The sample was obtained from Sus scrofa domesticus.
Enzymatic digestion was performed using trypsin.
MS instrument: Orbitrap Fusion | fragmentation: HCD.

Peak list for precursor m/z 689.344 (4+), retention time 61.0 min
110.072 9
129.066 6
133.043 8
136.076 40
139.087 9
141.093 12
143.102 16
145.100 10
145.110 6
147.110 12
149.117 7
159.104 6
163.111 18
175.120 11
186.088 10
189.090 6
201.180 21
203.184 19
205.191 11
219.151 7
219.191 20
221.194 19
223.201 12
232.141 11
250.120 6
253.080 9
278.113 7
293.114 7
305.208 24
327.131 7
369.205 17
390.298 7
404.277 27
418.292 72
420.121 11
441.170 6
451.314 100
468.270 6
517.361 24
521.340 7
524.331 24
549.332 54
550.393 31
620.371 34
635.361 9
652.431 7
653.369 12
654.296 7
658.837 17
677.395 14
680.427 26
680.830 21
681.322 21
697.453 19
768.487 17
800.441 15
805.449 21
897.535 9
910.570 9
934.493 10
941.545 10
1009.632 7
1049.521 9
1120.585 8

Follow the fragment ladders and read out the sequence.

The neutral mass calculated from the precursor m/z 689.344 and charge 4+ is 2753.347 Da.

y ladder from the C-terminus, baseline water + proton = 19.018:
y1 451.314: +432.296 = K(+304.21)
y2 550.393: +99.079 = V
y3 697.453: +147.060 = F
y4 768.487: +71.034 = A
y5 897.535: +129.048 = E
Delta (MH+ - last y): 1856.82 = residues not identified by this step

With a proton (1.007) as the starting point, the b ladder from the N-terminus reads:
b1 418.292: +417.285 = L/I with the terminal +304.21
b2 549.332: +131.040 = M
b3 620.371: +71.039 = A
b4 677.395: +57.024 = G
b5 805.449: +128.054 = Q
b6 934.493: +129.044 = E
b7 1049.521: +115.028 = D

b 1049.521 plus y 897.535 differs from the neutral mass plus two protons by 808.31 = residues not identified by this step

Combined: [+304.2054]-LMAGQED(808.31 Da)EAFVK[+304.2054]. These steps give only the mass of each gap. L = Leu or Ile.

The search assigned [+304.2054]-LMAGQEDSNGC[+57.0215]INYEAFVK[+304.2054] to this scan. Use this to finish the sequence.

SNGC[+57.0215]INY weighs 808.317, for the gap of 808.31.
The peptide's calculated mass is 2753.361 Da.

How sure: confident
Assignments: 451.314 (y1) | 550.393 (y2) | 697.453 (y3) | 768.487 (y4) | 897.535 (y5) | 418.292 (b1) | 549.332 (b2) | 620.371 (b3) | 677.395 (b4) | 805.449 (b5) | 934.493 (b6) | 1049.521 (b7) | 680.427 (y3-NH3) | 635.361 (y8-H2O++) | 390.298 (a1) | 521.340 (a2) | 129.066 (int AG) | 186.088 (int GQ) | 250.120 (int NY-CO) | 278.113 (int NY) | 293.114 (int YE) | 133.043 (immonium C(cam)) | 136.076 (immonium Y)